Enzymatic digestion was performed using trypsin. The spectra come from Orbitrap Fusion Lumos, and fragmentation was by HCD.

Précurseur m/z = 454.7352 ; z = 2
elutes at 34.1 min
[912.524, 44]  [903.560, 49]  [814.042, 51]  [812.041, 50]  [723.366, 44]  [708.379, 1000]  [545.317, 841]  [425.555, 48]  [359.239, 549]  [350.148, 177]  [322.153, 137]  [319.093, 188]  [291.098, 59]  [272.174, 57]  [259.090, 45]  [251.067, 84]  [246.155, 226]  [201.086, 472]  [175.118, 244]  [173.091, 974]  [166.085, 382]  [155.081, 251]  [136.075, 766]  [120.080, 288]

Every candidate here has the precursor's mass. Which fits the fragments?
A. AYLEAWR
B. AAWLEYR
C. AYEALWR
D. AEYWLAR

Choice D, AEYWLAR.

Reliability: almost certain
Peaks accounted for:
175.118 y_1+ +R
246.155 y_2+ +A
359.239 y_3+ +L
545.317 y_4+ +W
708.379 y_5+ +Y
201.086 b_2+ +AE
173.091 a_2+
322.153 int. YW-CO
350.148 int. YW
136.075 Imm-Y